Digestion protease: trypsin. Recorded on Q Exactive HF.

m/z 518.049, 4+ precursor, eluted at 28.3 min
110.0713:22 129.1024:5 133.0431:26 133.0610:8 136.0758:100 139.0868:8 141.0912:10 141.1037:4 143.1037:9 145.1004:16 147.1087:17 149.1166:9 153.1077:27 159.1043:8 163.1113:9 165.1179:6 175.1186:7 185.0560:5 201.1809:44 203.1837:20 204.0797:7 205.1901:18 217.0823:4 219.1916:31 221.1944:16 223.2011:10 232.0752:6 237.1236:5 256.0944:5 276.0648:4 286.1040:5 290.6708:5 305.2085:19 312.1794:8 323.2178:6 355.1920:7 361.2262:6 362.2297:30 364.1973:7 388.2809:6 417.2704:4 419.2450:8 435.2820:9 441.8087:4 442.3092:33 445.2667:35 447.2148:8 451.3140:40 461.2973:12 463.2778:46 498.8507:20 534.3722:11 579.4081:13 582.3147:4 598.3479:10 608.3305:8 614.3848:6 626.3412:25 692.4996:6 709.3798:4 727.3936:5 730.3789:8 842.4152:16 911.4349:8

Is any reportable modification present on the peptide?
Affirmative: an iTRAQ 8-plex tag on the N-terminus, carbamidomethylation on C6, an iTRAQ 8-plex tag on K9 and an iTRAQ 8-plex tag on K10.

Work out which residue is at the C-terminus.
Residue: lysine (K).

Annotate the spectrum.
* 136.0758 = imm Y
* 463.2778 = b2
* 451.3140 = y1
* 445.2667 = b2-H2O
* 442.3092 = y2^2
* 362.2297 = b1
* 133.0431 = imm C(cam)
* 626.3412 = b3
* 498.8507 = y3^2
* 305.2085 = whole tag
* 842.4152 = b5
* 534.3722 = y4^2
* 598.3479 = a3
* 435.2820 = a2
* 608.3305 = b3-H2O
* 204.0797 = internal C(cam)A-CO
* 232.0752 = internal C(cam)A
* 614.3848 = y5^2
* 727.3936 = b4
* 709.3798 = b4-H2O
* 217.0823 = internal TD
* 276.0648 = internal DC(cam)

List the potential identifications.
1. (itraq8)-GTYTDC(cam)AIK(itraq8)K(itraq8) (confidence 99%)

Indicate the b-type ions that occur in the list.
b1, b2, b3, b4 and b5.